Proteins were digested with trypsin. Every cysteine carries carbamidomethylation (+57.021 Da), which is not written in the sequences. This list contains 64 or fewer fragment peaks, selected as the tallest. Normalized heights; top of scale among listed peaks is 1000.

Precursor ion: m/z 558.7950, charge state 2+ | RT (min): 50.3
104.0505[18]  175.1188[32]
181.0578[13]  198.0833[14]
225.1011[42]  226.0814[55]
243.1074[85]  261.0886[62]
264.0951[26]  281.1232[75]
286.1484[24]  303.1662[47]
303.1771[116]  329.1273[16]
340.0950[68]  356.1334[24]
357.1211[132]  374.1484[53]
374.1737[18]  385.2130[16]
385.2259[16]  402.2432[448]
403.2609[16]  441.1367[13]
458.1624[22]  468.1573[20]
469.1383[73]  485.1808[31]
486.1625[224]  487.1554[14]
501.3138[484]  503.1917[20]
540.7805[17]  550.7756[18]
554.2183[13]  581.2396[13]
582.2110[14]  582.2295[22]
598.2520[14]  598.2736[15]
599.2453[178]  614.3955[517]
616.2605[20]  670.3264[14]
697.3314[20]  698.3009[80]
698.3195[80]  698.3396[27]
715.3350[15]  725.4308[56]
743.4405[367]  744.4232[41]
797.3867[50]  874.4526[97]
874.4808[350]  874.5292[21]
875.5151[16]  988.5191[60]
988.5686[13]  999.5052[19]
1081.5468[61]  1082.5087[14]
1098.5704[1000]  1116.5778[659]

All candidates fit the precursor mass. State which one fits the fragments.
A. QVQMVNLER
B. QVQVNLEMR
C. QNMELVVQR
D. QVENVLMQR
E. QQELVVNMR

C: QNMELVVQR.

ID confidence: confident
Marked peaks:
mz,ion
175.1188,y1 +R
303.1771,y2 +Q
402.2432,y3 +V
501.3138,y4 +V
614.3955,y5 +L
743.4405,y6 +E
874.4808,y7 +M
988.5191,y8 +N
243.1074,b2 +QN
374.1484,b3 +M
503.1917,b4 +E
286.1484,y2-NH3
725.4308,y6-H2O
225.1011,b2-H2O
226.0814,b2-NH3
357.1211,b3-NH3
485.1808,b4-H2O
486.1625,b4-NH3
599.2453,b5-NH3
697.3314,b6-H2O
698.3195,b6-NH3
797.3867,b7-NH3
1116.5778,prec
261.0886,internal-ME
374.1737,internal-MEL
104.0505,imm M